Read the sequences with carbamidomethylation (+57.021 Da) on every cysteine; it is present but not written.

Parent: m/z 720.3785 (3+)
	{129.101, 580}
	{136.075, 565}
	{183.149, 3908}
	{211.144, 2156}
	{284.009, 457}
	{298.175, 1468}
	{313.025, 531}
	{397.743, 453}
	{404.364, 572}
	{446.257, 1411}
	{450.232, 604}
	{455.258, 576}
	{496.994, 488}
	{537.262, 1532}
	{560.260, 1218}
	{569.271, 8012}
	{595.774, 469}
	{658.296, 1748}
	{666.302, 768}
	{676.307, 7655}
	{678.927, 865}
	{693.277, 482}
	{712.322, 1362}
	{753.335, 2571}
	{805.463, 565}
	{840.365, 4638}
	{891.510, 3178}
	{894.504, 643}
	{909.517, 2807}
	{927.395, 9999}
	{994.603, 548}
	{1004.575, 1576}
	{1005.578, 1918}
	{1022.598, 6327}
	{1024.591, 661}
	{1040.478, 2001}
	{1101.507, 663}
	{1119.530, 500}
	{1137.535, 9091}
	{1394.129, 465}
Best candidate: KAPLQNGLSIPLSSSESSSTR
Confidence in the match: high, 90%
Modifications: none
Molecular formula: C90H155N27O34
Calculated mass: 2158.1230 Da
Mass error: -4.3 ppm
Explained intensity: 78%
Bond coverage: 9 of 20
Species: Homo sapiens
Precursor neutral mass: 2158.114 Da
Order not shown by the fragments: K1-S9, S18-R21
Matched peaks: 450.23: y(4)+; 537.26: y(5)+; 666.30: y(6)+; 753.34: y(7)+; 840.37: y(8)+; 927.40: y(9)+; 1040.48: y(10)+; 1137.54: y(11)+; 569.27: y(11)++; 909.52: b(9)+; 455.26: b(9)++; 1022.60: b(10)+; 1119.53: y(11)-H2O+; 560.26: y(11)-H2O++; 805.46: b(8)-NH3+; 891.51: b(9)-H2O+; 446.26: b(9)-H2O++; 1004.58: b(10)-H2O+; 1005.58: b(10)-NH3+; 994.60: a(10)+; 183.15: int PL-CO; 211.14: int PL; 298.18: int SIP

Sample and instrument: The sample is from Homo sapiens. Frag. method: HCD.